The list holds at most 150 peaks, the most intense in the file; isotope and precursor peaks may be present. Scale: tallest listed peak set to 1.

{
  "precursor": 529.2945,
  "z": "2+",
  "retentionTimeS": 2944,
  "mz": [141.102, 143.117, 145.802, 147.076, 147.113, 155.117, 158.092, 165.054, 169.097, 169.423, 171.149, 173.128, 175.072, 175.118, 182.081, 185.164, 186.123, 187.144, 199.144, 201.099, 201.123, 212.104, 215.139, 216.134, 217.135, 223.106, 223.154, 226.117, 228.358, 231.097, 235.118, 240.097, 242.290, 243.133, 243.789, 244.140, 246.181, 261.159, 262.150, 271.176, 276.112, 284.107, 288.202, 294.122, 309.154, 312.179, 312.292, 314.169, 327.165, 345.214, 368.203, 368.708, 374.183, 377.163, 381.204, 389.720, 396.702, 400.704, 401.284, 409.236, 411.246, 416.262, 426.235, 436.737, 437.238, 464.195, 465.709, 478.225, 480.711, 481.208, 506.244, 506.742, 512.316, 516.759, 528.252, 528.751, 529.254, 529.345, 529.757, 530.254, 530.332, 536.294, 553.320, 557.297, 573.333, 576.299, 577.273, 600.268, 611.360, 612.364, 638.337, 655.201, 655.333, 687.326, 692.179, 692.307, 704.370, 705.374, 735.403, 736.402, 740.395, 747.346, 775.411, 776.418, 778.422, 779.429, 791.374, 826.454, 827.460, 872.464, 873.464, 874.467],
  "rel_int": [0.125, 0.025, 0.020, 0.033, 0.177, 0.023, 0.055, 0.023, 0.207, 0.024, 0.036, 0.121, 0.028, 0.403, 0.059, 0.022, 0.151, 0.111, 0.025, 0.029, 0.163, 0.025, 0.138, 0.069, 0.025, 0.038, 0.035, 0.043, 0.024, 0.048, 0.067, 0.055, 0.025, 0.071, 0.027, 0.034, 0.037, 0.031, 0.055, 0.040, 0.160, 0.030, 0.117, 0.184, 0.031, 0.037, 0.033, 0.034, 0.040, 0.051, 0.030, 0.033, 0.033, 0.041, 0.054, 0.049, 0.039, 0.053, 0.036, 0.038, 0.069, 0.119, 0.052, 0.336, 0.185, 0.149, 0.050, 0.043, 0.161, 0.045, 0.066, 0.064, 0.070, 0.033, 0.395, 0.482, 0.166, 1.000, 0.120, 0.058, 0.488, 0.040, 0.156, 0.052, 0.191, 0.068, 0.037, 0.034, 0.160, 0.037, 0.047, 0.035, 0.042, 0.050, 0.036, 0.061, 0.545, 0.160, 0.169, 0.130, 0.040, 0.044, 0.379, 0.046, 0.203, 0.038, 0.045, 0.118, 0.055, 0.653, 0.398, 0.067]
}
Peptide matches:
* GKPAMGDIIR [0.99]
Elemental formula: C45H80N14O13S
Theoretical neutral mass: 1056.5750 Da
Backbone bonds with an ion: 7 of 9
Source protein: Nuclear FMR1 interacting protein 2 (Nufip2, D3ZC82)
Neutral mass: 1056.574 Da
Peak assignments: 158.092 -> y(1)-NH3, 169.097 -> b(2)-NH3, 175.118 -> y(1), 186.123 -> b(2), 243.133 -> b(5)(2+), 271.176 -> y(2)-NH3, 288.202 -> y(2), 401.284 -> y(3), 436.737 -> y(8)(2+), 437.238 -> y(8)(2+) M+1, 573.333 -> y(5), 704.370 -> y(6), 705.374 -> y(6) M+1, 775.411 -> y(7), 776.418 -> y(7) M+1, 872.464 -> y(8), 873.464 -> y(8) M+1, 874.467 -> y(8) M+2

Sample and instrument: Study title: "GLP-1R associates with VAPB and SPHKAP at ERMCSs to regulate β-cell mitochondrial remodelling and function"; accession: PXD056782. The sample analysed here came from Rattus norvegicus. Sample conditions: material: beta cell line (insulinoma cells); extract: anti-FLAG co-immunoprecipitate, on-bead tryptic digest. The digestion used trypsin. Recorded with HCD fragmentation (instrument: Q Exactive).